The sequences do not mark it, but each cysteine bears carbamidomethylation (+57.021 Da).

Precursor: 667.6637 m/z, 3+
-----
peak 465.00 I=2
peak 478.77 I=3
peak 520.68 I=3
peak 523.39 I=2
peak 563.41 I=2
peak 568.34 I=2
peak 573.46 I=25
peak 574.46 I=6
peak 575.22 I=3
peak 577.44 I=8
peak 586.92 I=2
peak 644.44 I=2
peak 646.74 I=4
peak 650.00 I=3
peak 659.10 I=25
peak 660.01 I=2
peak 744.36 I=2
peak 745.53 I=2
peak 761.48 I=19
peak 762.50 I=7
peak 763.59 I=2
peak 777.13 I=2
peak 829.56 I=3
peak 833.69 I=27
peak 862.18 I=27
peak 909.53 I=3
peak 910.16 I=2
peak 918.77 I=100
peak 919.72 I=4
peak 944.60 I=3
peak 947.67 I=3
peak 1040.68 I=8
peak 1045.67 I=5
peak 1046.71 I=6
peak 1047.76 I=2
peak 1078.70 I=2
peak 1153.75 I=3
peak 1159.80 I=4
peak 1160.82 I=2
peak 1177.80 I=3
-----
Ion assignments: y8 829.56 | y9 944.60 | y10 1045.67 | y10++ 523.39 | b15++ 777.13 | b16++ 833.69 | b17++ 862.18 | b18++ 918.77 | b6-H2O 577.44 | b10-NH3 1040.68
Best hit: KPAALNM(ox)DVTDDGHAIGLF
Confidence in the match: near certain
Close rivals: none in contention
Chemical formula: C87H137N23O29S; Calculated mass: 1999.9673 Da; Bond coverage: 7 of 18; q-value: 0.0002; From protein: Formate--tetrahydrofolate ligase (fhs, A6QHR5); Position in protein: 537-555; Organism: Staphylococcus aureus; Order not shown by the fragments: K1-V9, D12-A15

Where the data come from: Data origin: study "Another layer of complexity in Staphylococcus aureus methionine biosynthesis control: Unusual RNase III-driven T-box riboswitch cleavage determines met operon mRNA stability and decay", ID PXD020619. Sampled organism(s): Staphylococcus aureus subsp. aureus str. Newman. Conditions of this sample: strain: Newman; material: cells; medium: chemically defined medium without methionine; treatment: methionine addition after methionine deprivation; dose: 10 mM methionine; time: 60 min after methionine addition; method: Orbitrap Elite, label-free. Protein cleavage by trypsin. Tandem mass spectra were obtained by CID. MS2 resolution: low (0.5 m/z tolerance).